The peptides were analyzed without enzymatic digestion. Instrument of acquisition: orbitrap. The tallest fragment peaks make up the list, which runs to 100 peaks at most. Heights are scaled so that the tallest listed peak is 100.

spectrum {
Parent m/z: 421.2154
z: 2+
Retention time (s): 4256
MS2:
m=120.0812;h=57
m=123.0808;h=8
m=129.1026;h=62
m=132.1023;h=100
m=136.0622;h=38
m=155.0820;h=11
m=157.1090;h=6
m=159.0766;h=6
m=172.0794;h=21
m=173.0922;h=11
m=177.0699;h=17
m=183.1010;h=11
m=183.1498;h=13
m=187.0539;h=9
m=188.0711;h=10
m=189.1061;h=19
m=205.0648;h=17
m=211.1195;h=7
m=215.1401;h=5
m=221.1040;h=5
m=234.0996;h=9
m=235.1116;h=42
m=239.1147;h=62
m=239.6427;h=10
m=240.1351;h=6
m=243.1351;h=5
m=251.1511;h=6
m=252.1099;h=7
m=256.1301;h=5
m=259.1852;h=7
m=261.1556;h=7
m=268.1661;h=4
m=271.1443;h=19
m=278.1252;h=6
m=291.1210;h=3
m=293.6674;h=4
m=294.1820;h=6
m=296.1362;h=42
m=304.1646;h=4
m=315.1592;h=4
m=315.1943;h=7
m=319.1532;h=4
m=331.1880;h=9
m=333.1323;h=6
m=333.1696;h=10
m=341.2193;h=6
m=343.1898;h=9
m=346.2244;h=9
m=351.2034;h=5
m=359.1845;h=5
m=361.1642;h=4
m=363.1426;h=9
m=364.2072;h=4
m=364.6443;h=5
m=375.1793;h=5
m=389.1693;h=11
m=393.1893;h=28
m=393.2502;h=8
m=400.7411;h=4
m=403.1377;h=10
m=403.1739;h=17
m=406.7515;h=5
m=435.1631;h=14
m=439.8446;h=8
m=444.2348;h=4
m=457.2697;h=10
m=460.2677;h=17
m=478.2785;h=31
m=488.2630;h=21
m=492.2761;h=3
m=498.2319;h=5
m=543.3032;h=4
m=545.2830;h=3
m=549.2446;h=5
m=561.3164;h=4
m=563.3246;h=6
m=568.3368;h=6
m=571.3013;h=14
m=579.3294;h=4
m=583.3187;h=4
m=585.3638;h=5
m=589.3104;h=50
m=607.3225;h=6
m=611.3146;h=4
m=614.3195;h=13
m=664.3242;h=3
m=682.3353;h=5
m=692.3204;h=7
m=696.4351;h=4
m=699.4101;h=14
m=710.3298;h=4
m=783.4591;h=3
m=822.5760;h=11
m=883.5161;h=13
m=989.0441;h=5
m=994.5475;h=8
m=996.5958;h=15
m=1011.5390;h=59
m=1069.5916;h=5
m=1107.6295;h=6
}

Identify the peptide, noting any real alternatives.
HTGPITCL 0.95

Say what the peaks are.
ion	m/z
y1	132.1023
b2	239.1147
b6-H2O	589.3104
b3	296.1362
y2	235.1116
b4	393.1893
b5-H2O	488.2630
b7-H2O	692.3204
a2	211.1195
b3-H2O	278.1252
b6	607.3225
b2-H2O	221.1040
int(TGP)	256.1301
a7	682.3353
b4-H2O	375.1793
b7	710.3298
a6	579.3294
int(GPI)	268.1661
b6^2+	304.1646